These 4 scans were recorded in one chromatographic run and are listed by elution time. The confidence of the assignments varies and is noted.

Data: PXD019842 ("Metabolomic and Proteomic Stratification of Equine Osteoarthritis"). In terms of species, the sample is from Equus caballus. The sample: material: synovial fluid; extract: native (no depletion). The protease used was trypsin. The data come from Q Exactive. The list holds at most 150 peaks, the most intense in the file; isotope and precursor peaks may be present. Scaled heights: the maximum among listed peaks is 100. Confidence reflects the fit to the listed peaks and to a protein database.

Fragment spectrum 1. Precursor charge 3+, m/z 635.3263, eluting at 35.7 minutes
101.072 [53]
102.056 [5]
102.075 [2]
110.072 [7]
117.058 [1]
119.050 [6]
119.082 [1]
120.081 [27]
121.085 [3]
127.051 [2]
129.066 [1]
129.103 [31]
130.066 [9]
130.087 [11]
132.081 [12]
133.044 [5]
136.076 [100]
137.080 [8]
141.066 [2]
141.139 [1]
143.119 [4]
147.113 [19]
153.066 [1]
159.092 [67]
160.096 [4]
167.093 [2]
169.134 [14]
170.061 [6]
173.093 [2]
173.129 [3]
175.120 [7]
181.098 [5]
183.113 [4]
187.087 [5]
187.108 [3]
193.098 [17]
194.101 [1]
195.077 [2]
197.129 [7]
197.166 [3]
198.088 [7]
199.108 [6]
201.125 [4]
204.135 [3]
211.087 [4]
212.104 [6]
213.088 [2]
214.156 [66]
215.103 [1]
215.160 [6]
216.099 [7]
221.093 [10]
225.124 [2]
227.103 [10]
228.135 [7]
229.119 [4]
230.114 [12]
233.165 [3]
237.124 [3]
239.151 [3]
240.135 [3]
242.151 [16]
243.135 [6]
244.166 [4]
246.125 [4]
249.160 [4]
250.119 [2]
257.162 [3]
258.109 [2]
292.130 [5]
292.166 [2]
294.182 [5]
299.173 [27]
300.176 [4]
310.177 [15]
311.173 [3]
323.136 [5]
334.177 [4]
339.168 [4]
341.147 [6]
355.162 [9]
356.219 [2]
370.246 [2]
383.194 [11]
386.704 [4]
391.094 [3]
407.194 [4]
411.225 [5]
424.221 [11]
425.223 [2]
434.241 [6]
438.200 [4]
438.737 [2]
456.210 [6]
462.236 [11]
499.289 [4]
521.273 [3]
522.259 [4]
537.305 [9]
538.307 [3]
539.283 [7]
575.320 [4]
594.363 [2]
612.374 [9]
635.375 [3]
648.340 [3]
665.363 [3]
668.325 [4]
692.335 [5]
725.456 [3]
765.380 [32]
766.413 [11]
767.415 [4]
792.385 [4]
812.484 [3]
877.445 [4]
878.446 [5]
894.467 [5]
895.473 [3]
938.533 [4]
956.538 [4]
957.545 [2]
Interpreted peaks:
a1	101.072
a1 isotope	102.075
b1	129.066
y1-H2O	129.103
y1-NH3	130.087
immonium Y	136.076
immonium Y isotope	137.080
y1	147.113
internal GY-CO	193.098
internal GY-CO isotope	194.101
internal NT-H2O	198.088
internal QT-H2O	212.104
a2	214.156
a2 isotope	215.160
internal NT	216.099
internal GY	221.093
internal LN	228.135
internal QT	230.114
b2	242.151
internal YQ	292.130
y2-H2O	292.166
b3	299.173
b3 isotope	300.176
y2	310.177
internal IGY	334.177
y3-NH3	407.194
y3	424.221
y3 isotope	425.223
a4	434.241
y7-H2O²⁺	438.737
b4	462.236
y4	537.305
y4 isotope	538.307
b5	575.320
y5-NH3	648.340
y5	665.363
y6	766.413
y6 isotope	767.415
y7-NH3	877.445
y7	894.467
y7 isotope	895.473
Interpretation: (cam)-AIGYLNTGYQTQLNYK, probability 70%

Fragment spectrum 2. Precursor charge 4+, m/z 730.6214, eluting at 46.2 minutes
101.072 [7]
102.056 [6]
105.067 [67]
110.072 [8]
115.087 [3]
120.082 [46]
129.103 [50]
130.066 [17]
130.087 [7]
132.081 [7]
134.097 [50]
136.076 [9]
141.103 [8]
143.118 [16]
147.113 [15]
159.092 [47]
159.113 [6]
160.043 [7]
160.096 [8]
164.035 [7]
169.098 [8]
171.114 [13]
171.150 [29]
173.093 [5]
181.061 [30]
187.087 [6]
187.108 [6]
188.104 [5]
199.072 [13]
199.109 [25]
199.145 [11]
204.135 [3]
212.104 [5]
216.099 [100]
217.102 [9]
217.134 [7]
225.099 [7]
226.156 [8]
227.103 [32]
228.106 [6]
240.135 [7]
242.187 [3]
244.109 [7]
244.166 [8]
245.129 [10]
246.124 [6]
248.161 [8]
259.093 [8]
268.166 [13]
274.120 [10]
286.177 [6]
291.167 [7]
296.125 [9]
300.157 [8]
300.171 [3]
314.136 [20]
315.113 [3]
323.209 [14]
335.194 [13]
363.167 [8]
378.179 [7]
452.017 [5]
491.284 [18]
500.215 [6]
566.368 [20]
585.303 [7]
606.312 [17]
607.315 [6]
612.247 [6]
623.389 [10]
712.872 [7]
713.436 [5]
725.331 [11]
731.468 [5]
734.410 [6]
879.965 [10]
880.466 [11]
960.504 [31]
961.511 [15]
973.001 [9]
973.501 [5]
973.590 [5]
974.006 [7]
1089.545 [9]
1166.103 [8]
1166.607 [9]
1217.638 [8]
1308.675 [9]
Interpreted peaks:
immonium Q	101.072
immonium E	102.056
immonium F	120.082
y1-H2O	129.103
y1-NH3	130.087
y1	147.113
a2	188.104
b2-NH3	199.072
b2	216.099
b2 isotope	217.102
y2	248.161
internal PES-H2O	296.125
internal GIE	300.157
internal PES	314.136
y3	335.194
b3	363.167
y5	491.284
internal PESW	500.215
y6	606.312
y6 isotope	607.315
y7	734.410
y16²⁺	879.965
y16²⁺ isotope	880.466
y9	960.504
y9 isotope	961.511
y17²⁺	973.001
y17²⁺ isotope	973.501
y17²⁺ 2nd isotope	974.006
y10	1089.545
y20²⁺	1166.103
y20²⁺ isotope	1166.607
y11	1217.638
Interpretation: SQFPESWLWGIEELKEPEKN(deam)GVSTK, probability 99%

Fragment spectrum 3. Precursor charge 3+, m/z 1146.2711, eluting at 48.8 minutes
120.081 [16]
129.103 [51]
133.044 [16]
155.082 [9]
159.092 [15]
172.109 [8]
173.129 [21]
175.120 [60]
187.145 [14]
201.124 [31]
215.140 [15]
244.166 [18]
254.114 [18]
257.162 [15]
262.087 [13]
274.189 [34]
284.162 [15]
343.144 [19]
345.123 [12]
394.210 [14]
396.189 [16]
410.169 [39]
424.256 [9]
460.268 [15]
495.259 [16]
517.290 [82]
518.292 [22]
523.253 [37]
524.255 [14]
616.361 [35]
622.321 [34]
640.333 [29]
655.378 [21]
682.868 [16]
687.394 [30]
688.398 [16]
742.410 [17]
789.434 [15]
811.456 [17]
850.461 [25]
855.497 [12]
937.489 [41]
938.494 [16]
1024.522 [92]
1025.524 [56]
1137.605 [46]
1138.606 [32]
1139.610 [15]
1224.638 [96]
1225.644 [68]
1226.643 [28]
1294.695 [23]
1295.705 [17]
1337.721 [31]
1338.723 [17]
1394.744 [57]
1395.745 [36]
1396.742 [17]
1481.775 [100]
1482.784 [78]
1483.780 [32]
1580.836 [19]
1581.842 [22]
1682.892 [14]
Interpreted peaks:
immonium C(cam)	133.044
internal GP	155.082
immonium W	159.092
internal LS-CO	173.129
y1	175.120
internal TL-CO	187.145
internal LS	201.124
internal TL	215.140
y2-NH3	257.162
internal TC(cam)	262.087
y2	274.189
b5-H2O	410.169
y3	460.268
y4	517.290
y4 isotope	518.292
b6-H2O	523.253
b6-H2O isotope	524.255
y5	616.361
b7-H2O	622.321
b7	640.333
y6	687.394
y6 isotope	688.398
b16-H2O²⁺	789.434
y7	850.461
y8	937.489
y8 isotope	938.494
y9	1024.522
y9 isotope	1025.524
y10	1137.605
y10 isotope	1138.606
y10 2nd isotope	1139.610
y11	1224.638
y11 isotope	1225.644
y11 2nd isotope	1226.643
b13	1294.695
b13 isotope	1295.705
y12	1337.721
y12 isotope	1338.723
y13	1394.744
y13 isotope	1395.745
y13 2nd isotope	1396.742
y14	1481.775
y14 isotope	1482.784
y14 2nd isotope	1483.780
y15	1580.836
y15 isotope	1581.842
Interpretation: ESGPGLVKPSQTLSLTC(cam)TVSGLSLSSYAVGWVR, probability 75%

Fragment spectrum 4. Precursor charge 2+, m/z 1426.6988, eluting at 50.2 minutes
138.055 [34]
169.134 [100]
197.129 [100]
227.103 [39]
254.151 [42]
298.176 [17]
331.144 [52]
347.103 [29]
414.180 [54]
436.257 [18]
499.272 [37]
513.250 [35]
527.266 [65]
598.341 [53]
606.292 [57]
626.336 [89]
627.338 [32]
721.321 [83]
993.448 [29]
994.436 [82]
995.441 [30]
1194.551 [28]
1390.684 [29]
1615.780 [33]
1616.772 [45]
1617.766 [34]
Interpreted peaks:
a2	169.134
b2	197.129
internal PE	227.103
internal PVG	254.151
internal PVT	298.176
internal GC(cam)L	331.144
internal C(cam)DA	347.103
internal PVGC(cam)	414.180
b5	513.250
internal PVGC(cam)L	527.266
a6	598.341
y5	606.292
b6	626.336
b6 isotope	627.338
y6	721.321
y8	994.436
y8 isotope	995.441
y10	1194.551
y12	1390.684
y14	1616.772
y14 isotope	1617.766
Interpretation: VPVGC(cam)LVSNYFPEPVTVSWN(deam)C(cam)DALK, probability 90%